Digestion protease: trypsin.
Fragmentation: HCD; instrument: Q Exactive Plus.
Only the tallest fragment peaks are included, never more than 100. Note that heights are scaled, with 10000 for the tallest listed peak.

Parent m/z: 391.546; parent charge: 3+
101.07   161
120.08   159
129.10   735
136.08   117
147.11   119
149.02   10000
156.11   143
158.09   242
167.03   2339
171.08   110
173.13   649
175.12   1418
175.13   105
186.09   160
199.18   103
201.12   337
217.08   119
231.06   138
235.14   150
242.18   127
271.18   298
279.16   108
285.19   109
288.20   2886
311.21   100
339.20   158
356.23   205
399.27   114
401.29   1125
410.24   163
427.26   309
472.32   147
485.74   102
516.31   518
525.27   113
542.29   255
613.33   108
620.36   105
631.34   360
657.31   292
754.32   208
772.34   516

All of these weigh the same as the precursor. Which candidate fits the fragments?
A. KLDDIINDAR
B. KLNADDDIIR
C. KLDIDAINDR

Candidate B. Matches (b and y ions) = 2 for A, 11 for B and 2 for C.

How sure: 99%
Fragment matches: y1-NH3+ at 158.09, y1+ at 175.12, b2+ at 242.18, y2-NH3+ at 271.18, y2+ at 288.20, b3-NH3+ at 339.20, b3+ at 356.23, a4+ at 399.27, y3+ at 401.29, b4-NH3+ at 410.24, b4+ at 427.26, y4+ at 516.31, b5-NH3+ at 525.27, b5+ at 542.29, y5-H2O+ at 613.33, y5+ at 631.34, b6+ at 657.31, b7+ at 772.34